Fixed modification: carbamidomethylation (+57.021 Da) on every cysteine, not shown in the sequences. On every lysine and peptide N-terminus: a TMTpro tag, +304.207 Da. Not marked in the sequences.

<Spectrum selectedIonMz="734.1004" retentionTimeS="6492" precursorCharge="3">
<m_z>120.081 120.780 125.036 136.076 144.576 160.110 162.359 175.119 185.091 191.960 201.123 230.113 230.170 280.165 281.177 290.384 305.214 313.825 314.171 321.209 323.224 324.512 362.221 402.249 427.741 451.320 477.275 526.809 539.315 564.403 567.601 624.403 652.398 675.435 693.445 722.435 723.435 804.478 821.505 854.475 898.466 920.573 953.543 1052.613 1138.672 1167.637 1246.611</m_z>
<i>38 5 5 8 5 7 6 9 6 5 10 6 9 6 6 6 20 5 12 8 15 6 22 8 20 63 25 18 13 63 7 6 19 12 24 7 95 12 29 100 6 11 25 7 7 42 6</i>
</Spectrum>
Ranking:
1) SFLAMVVDIVQELK, 99%
Modified residues: only the fixed ones
Calculated mass: 2199.2834 Da
Precursor error: -1.8 ppm
Matched intensity: 71%
Cleavages seen: 12 of 13
Source protein: Pyridoxal kinase (PDXK, O00764)
Matched peaks: [(854.475, "b5+"), (723.435, "b4+"), (451.320, "y1+"), (564.403, "y2+"), (1167.637, "b8+"), (120.081, "Imm-F"), (821.505, "y4+"), (953.543, "b6+"), (693.445, "y3+"), (305.214, "cleaved tag"), (652.398, "b3+"), (539.315, "b2+"), (804.478, "y4-NH3+"), (675.435, "y3-H2O+"), (314.171, "internal-VVD"), (920.573, "y5+"), (402.249, "y4-H2O++"), (1052.613, "b7+"), (624.403, "a3+")]

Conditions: The origin of the sample is Homo sapiens. Enzymatic digestion was performed using trypsin. Instrument = Orbitrap Exploris 480; fragmentation = HCD.